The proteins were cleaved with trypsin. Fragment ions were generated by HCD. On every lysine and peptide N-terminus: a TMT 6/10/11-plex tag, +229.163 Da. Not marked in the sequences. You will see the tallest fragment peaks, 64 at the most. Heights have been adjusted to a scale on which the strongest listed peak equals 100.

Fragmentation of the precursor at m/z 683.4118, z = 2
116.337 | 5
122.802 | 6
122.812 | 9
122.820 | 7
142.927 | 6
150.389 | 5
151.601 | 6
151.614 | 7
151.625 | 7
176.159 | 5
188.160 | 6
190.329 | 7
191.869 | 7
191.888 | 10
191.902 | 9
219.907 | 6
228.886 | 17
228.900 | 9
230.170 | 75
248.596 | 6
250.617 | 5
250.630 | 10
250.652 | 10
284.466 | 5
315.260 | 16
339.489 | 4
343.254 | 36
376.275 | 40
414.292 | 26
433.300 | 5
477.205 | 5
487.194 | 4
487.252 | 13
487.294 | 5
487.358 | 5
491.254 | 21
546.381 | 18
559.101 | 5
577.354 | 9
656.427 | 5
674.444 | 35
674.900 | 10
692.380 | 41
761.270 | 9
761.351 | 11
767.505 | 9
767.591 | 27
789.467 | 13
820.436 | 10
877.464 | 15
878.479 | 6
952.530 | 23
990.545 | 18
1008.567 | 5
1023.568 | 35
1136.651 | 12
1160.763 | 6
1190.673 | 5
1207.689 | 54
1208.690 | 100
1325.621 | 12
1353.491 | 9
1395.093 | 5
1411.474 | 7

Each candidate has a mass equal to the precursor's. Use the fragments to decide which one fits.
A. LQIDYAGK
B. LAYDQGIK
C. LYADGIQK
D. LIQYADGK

B. Matched fragment ions of the b and y series: 5 for A, 13 for B, 8 for C and 5 for D.

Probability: 0.99
Ion assignments: {"cleaved tag": 230.170, "a1": 315.260, "b1": 343.254, "y1": 376.275, "b2": 414.292, "y3": 546.381, "b3": 577.354, "y4-H2O": 656.427, "y4": 674.444, "precursor-NH3++": 674.900, "b4": 692.380, "y5": 789.467, "b5": 820.436, "b6": 877.464, "y6": 952.530, "b7": 990.545, "y7": 1023.568}